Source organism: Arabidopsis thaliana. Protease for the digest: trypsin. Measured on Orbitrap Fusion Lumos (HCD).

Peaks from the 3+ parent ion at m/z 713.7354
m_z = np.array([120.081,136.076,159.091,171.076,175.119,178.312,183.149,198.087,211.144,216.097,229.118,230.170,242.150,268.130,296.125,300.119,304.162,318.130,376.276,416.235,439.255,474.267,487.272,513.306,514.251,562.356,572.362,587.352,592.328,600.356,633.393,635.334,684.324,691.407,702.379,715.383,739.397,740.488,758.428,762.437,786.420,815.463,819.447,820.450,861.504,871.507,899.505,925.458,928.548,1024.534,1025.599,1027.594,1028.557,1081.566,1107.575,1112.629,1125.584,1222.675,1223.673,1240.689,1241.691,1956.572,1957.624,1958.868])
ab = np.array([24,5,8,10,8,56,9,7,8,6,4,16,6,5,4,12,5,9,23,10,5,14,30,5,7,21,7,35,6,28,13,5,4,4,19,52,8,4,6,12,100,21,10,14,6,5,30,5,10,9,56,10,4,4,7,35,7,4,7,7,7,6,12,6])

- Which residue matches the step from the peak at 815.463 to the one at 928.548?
  Observed 113.085, residue mass 113.084, matched to leucine or isoleucine (L/I).

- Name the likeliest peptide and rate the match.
  (+229.16)-DAALN(+0.98)AIQSPLLDIGIER
Probability correct: 99%

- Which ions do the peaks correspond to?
  175.12 [y1+]; 183.15 [int(PL-CO)]; 198.09 [int(QS-H2O)]; 211.14 [int(PL)]; 216.10 [int(QS)]; 229.12 [int(LN(+0.98))]; 230.17 [cleaved tag]; 242.15 [int(IQ)]; 304.16 [y2+]; 416.24 [b2+]; 439.26 [int(PLLD)]; 474.27 [y4+]; 487.27 [b3+]; 513.31 [y9++]; 572.36 [a4+]; 587.35 [y5+]; 600.36 [b4+]; 702.38 [y6+]; 715.38 [b5+]; 758.43 [a6+]; 786.42 [b6+]; 815.46 [y7+]; 871.51 [a7+]; 899.51 [b7+]; 928.55 [y8+]; 1025.60 [y9+]; 1112.63 [y10+]; 1222.68 [y11-H2O+]; 1223.67 [y11-NH3+]; 1240.69 [y11+]; 1241.69 [y11+ iso1]

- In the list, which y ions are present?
  y1, y2, y4, y5, y6, y7, y8, y9, y10 and y11.